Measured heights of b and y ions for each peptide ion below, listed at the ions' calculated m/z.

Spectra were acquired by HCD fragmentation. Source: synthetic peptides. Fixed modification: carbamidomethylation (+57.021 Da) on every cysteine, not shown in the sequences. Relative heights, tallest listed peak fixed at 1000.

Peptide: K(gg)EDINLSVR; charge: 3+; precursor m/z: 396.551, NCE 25
- {137.597, 10} = y2++
- {175.119, 130} = y1
- {181.113, 30} = y3++
- {237.655, 60} = y4++
- {244.111, 20} = b3++
- {274.187, 370} = y2
- {294.677, 20} = y5++
- {357.674, 60} = b5++
- {361.219, 1000} = y3
- {372.188, 130} = b2
- {474.303, 460} = y4
- {487.215, 580} = b3
- {588.346, 400} = y5
- {600.299, 350} = b4
- {701.430, 20} = y6
- {714.342, 430} = b5
- {827.426, 30} = b6

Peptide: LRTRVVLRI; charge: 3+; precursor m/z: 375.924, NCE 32
- {132.102, 222} = y1
- {264.174, 555} = b4++
- {270.192, 444} = b2
- {288.203, 555} = y2
- {363.243, 444} = b6++
- {401.287, 666} = y3
- {419.785, 333} = b7++
- {428.790, 1000} = y7++
- {500.355, 555} = y4
- {599.424, 333} = y5

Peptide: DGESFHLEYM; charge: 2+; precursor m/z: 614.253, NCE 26
- {150.058, 960} = y1
- {173.056, 170} = b2
- {302.098, 200} = b3
- {313.122, 1000} = y2
- {389.130, 40} = b4
- {442.164, 10} = y3
- {458.196, 100} = b8++
- {528.229, 20} = y8++
- {539.727, 70} = b9++
- {555.248, 20} = y4
- {673.258, 90} = b6
- {692.307, 60} = y5
- {786.342, 120} = b7
- {839.376, 60} = y6
- {915.384, 930} = b8
- {926.408, 230} = y7
- {1055.450, 40} = y8
- {1078.448, 460} = b9

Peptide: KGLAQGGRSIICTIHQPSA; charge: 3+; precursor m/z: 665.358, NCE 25
- {177.087, 50} = y2
- {186.124, 10} = b2
- {274.140, 640} = y3
- {402.198, 50} = y4
- {539.257, 30} = y5
- {541.327, 30} = b11++
- {671.867, 40} = b13++
- {728.409, 90} = b14++
- {748.886, 30} = y14++
- {753.389, 20} = y7
- {796.938, 400} = b15++
- {812.915, 60} = y15++
- {848.433, 60} = y16++
- {860.967, 1000} = b16++
- {933.486, 140} = y18++

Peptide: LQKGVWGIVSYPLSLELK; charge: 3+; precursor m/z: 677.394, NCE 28
- {147.113, 30} = y1
- {242.150, 60} = b2
- {260.197, 40} = y2
- {385.221, 30} = b7++
- {389.239, 20} = y3
- {400.250, 340} = y7++
- {441.763, 140} = b8++
- {481.781, 100} = y8++
- {491.298, 50} = b9++
- {502.324, 20} = y4
- {534.814, 50} = b10++
- {574.832, 10} = y10++
- {589.356, 90} = y5
- {616.345, 10} = b11++
- {702.440, 60} = y6
- {712.414, 50} = b6
- {769.436, 140} = b7
- {799.492, 1000} = y7
- {882.520, 260} = b8
- {895.017, 10} = y16++
- {959.046, 10} = y17++
- {962.556, 150} = y8
- {981.588, 50} = b9
- {1049.588, 390} = y9
- {1068.620, 60} = b10
- {1148.656, 110} = y10
- {1231.683, 30} = b11

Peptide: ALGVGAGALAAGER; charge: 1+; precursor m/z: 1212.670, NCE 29
- {175.119, 1000} = y1
- {361.183, 130} = y3
- {432.220, 160} = y4
- {503.257, 180} = y5
- {526.298, 170} = b7
- {597.336, 340} = b8
- {616.341, 100} = y6
- {687.378, 110} = y7
- {710.420, 350} = b9
- {744.400, 90} = y8
- {781.457, 280} = b10
- {815.437, 100} = y9
- {852.494, 320} = b11
- {872.458, 110} = y10
- {1028.548, 300} = y12
- {1038.558, 280} = b13

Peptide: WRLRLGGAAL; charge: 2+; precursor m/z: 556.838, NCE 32
- {132.102, 740} = y1
- {203.139, 658} = y2
- {343.188, 192} = b2
- {391.743, 96} = b6++
- {420.254, 164} = b7++
- {455.772, 178} = b8++
- {463.798, 288} = y9++
- {491.291, 411} = b9++
- {612.373, 151} = b4
- {657.404, 192} = y7
- {770.488, 1000} = y8

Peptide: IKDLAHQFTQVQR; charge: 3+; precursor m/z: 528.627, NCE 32
- {175.119, 90} = y1
- {242.186, 60} = b2
- {303.178, 80} = y2
- {339.700, 30} = b6++
- {357.213, 60} = b3
- {402.246, 110} = y3
- {403.730, 50} = b7++
- {453.743, 20} = y7++
- {477.264, 20} = b8++
- {522.273, 370} = y8++
- {527.788, 10} = b9++
- {530.305, 150} = y4
- {541.334, 10} = b5
- {557.791, 160} = y9++
- {591.817, 10} = b10++
- {614.333, 160} = y10++
- {631.352, 330} = y5
- {671.847, 1000} = y11++
- {678.393, 80} = b6
- {735.894, 730} = y12++
- {778.421, 440} = y6
- {806.452, 10} = b7
- {906.479, 340} = y7
- {1043.538, 100} = y8
- {1114.575, 40} = y9

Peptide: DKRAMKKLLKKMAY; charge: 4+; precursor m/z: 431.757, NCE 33
- {182.081, 1000} = y1
- {200.619, 30} = b3++
- {253.118, 120} = y2
- {286.837, 30} = b7+++
- {320.678, 20} = y5++
- {324.532, 80} = b8+++
- {362.227, 60} = b9+++
- {365.705, 120} = b6++
- {377.220, 50} = y6++
- {384.159, 20} = y3
- {400.230, 30} = b3
- {404.925, 40} = b10+++
- {429.753, 220} = b7++
- {433.762, 30} = y7++
- {447.623, 80} = b11+++
- {486.295, 180} = b8++
- {491.304, 130} = b12+++
- {494.300, 60} = y12+++
- {497.810, 20} = y8++
- {512.254, 100} = y4
- {514.983, 260} = b13+++
- {536.998, 40} = y13+++
- {542.837, 80} = b9++
- {561.857, 30} = y9++
- {602.308, 50} = b5
- {606.884, 60} = b10++
- {640.349, 90} = y5
- {670.932, 40} = b11++
- {730.403, 90} = b6
- {736.452, 10} = b12++
- {753.433, 30} = y6
- {858.498, 10} = b7
- {866.517, 10} = y7

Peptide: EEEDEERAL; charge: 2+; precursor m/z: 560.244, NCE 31
- {132.102, 190} = y1
- {203.139, 140} = y2
- {259.092, 270} = b2
- {359.240, 410} = y3
- {488.283, 800} = y4
- {617.325, 600} = y5
- {732.352, 1000} = y6
- {861.395, 830} = y7
- {990.437, 90} = y8

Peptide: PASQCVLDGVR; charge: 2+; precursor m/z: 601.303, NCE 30
- {169.097, 440} = b2
- {175.119, 140} = y1
- {256.129, 200} = b3
- {274.187, 20} = y2
- {331.209, 480} = y3
- {384.188, 140} = b4
- {446.236, 200} = y4
- {473.742, 40} = y8++
- {517.258, 30} = y9++
- {544.218, 70} = b5
- {559.320, 330} = y5
- {643.287, 50} = b6
- {658.388, 280} = y6
- {756.371, 30} = b7
- {818.419, 620} = y7
- {871.398, 130} = b8
- {946.477, 230} = y8
- {1033.510, 1000} = y9
- {1104.547, 470} = y10

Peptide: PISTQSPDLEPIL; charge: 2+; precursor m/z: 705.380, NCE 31
- {132.102, 150} = y1
- {211.144, 730} = b2
- {245.186, 150} = y2
- {298.176, 50} = b3
- {342.239, 1000} = y3
- {399.224, 40} = b4
- {471.281, 20} = y4
- {527.282, 150} = b5
- {614.314, 260} = b6
- {796.445, 30} = y7
- {826.394, 210} = b8
- {939.478, 170} = b9
- {1068.521, 590} = b10